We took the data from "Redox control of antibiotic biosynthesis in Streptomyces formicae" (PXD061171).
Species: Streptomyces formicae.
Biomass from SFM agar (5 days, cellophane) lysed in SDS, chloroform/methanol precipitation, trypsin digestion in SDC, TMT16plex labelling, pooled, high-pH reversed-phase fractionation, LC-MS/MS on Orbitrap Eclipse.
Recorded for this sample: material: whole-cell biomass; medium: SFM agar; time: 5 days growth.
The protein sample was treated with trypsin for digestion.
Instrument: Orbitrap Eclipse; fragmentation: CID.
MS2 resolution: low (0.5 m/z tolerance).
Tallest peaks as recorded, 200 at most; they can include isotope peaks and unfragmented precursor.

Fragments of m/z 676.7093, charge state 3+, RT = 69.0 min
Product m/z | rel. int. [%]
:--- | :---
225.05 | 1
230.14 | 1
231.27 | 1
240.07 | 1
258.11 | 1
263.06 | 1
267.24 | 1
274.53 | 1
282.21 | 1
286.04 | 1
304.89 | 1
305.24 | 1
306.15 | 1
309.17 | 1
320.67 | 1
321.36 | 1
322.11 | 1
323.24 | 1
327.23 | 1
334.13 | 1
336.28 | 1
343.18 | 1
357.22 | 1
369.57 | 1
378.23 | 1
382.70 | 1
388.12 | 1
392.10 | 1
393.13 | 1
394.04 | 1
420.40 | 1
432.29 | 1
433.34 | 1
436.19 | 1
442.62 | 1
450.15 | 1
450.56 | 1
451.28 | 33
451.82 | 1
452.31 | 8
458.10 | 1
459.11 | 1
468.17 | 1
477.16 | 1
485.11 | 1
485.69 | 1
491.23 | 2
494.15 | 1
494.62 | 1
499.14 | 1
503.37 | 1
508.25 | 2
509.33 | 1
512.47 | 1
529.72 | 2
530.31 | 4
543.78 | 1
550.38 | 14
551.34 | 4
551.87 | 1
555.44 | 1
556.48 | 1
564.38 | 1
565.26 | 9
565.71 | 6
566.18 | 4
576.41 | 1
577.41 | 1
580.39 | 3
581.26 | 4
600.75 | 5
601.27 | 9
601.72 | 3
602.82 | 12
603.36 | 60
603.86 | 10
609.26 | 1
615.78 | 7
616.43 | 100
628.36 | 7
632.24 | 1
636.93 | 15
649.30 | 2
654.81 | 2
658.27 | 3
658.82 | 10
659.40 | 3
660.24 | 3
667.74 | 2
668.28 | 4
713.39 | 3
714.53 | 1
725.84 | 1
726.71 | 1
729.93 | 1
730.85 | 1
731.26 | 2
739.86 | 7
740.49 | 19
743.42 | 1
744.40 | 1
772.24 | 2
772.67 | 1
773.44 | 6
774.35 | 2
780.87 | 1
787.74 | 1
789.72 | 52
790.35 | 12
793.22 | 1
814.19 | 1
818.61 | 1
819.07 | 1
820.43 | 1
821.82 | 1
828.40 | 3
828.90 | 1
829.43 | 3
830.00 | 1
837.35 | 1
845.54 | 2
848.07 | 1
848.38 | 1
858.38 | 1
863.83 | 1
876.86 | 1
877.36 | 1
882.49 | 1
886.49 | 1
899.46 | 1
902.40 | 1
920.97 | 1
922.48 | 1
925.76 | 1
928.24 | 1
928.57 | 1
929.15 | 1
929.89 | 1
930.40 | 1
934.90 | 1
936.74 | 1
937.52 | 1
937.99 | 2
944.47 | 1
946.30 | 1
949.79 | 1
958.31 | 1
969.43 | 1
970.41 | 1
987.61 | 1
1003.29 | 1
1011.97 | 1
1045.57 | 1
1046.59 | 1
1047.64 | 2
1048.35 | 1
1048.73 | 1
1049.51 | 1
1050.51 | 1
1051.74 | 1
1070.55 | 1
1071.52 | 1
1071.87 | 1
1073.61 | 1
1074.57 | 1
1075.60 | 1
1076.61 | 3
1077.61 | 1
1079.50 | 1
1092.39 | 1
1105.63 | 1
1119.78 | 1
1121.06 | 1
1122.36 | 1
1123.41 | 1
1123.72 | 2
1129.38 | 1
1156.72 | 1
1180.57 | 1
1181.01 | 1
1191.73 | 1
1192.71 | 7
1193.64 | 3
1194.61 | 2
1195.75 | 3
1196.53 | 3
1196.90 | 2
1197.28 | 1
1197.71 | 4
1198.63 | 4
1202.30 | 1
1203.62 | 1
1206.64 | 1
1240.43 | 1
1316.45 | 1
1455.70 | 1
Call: (+304.21)-VVPEEEAAADYVK(+304.21)
Certainty: 0.90
PTMs: a TMTpro tag on the N-terminus and a TMTpro tag on K13 | Elemental formula: C79[13C]14H148N16[15N]4O29 | Theoretical neutral mass: 2027.1072 Da | Cleavages seen: 5 of 12 | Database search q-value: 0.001 | Protein: Dihydroorotate dehydrogenase (quinone) (pyrD, A0A291Q438) | Taxon: Streptomyces formicae | Residues the ladder does not order: V1-A8
Fragment ions: 451.28: y1, 550.38: y2, 713.39: y3, 828.40: y4, 565.26: b8^2+, 601.27: b9^2+, 658.82: b10^2+, 739.86: b11^2+, 789.72: b12^2+, 649.30: b10-H2O^2+, 551.34: y2 iso1, 714.53: y3 iso1